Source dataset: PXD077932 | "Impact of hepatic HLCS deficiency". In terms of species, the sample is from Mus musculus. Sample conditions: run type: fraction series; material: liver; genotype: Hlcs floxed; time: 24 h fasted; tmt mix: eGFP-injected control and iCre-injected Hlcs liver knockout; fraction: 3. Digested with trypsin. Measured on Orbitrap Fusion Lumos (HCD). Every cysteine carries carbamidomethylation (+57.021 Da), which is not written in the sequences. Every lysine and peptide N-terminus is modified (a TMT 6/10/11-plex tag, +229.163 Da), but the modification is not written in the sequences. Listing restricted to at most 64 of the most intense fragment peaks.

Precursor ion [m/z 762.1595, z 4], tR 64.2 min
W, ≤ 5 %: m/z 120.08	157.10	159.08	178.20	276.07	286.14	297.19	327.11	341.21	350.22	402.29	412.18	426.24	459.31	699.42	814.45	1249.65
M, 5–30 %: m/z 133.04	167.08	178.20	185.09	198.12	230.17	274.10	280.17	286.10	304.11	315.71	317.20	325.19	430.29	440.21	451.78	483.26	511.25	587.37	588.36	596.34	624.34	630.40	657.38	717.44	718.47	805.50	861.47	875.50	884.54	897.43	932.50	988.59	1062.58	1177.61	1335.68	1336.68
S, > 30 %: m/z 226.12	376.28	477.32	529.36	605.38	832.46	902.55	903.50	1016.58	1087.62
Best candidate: SIVTSDALAPQVDAISADCPSLQTK [99%]
Molecular formula: C125[13C]8H223N31[15N]2O45S
Theoretical neutral mass: 3044.6106 Da
Mass error: -0.5 ppm
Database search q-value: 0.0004
Neutral mass: 3044.609 Da
Peak identities: {"y1": 376.28, "y2": 477.32, "y3": 605.38, "y4": 718.47, "y5": 805.50, "y6": 902.55, "y6++": 451.78, "y7": 1062.58, "y8": 1177.61, "y10": 1335.68, "b1": 317.20, "b2": 430.29, "b3": 529.36, "b4": 630.40, "b5": 717.44, "b6": 832.46, "b7": 903.50, "b8": 1016.58, "b9": 1087.62, "y2-H2O": 459.31, "y3-H2O": 587.37, "y3-NH3": 588.36, "y6-H2O": 884.54, "b5-H2O": 699.42, "b6-H2O": 814.45, "a2": 402.29, "a7": 875.50, "a8": 988.59, "int(PS-CO)": 157.10, "int(SA)": 159.08, "int(PS-H2O)": 167.08, "int(PS)": 185.09, "int(PQ-CO)": 198.12, "int(PQ)": 226.12, "int(SDA)": 274.10, "int(DC)": 276.07, "int(TSD-H2O)": 286.10, "int(VDA)": 286.14, "int(TSD)": 304.11, "int(PQV)": 325.19, "int(PSLQ)": 426.24, "int(PQVD)": 440.21, "int(PQVDA)": 511.25, "int(PQVDAI)": 624.34, "immonium C(cam)": 133.04, "cleaved tag": 230.17, "y10 13C": 1336.68}